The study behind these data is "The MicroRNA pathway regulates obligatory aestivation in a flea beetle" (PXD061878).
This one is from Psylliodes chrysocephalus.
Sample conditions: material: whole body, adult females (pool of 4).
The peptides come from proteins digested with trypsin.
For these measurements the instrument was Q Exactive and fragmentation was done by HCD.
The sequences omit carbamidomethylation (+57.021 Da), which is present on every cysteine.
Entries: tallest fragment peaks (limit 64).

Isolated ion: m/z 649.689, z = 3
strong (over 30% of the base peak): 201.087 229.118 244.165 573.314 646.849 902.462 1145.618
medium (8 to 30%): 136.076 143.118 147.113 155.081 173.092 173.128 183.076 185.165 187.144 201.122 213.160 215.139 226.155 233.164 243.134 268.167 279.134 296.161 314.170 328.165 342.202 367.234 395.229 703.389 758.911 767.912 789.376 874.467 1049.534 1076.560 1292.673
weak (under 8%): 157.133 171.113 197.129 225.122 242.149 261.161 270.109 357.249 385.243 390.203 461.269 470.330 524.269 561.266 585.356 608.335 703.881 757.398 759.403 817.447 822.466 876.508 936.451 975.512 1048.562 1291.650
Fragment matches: 136.076 -> immonium Y | 147.113 -> y1+ | 155.081 -> PG internal | 173.092 -> a2+ | 183.076 -> b2-H2O+ | 185.165 -> LV-CO internal | 201.087 -> b2+ | 201.122 -> VE-CO internal | 213.160 -> LV internal | 215.139 -> EI-CO internal | 225.122 -> EI-H2O internal | 226.155 -> y2-H2O+ | 229.118 -> VE internal | 233.164 -> IF-CO internal | 243.134 -> EI internal | 244.165 -> y2+ | 261.161 -> IF internal | 270.109 -> PGD internal | 296.161 -> b3-H2O+ | 314.170 -> b3+ | 342.202 -> LVE internal | 357.249 -> y3+ | 390.203 -> EIF internal | 395.229 -> b4-H2O+ | 470.330 -> y4+ | 524.269 -> b5-H2O+ | 561.266 -> PGDYK internal | 573.314 -> y10++ | 585.356 -> y5+ | 646.849 -> y11++ | 703.389 -> y12++ | 758.911 -> y13-H2O++ | 759.403 -> y13-NH3++ | 767.912 -> y13++ | 817.447 -> y14++ | 876.508 -> y7+ | 1048.562 -> y9+ | 1145.618 -> y10+ | 1292.673 -> y11+
Top hit: EALVEIFPGDYKDIIPK 99%
PTMs: none
Calculated monoisotopic mass: 1946.0401 Da
Intensity explained: 77%
Species: Psylliodes chrysocephalus
Observed mass: 1946.045 Da
Order not fixed by the main ion series: E1-A2, G9-D10, Y11-K12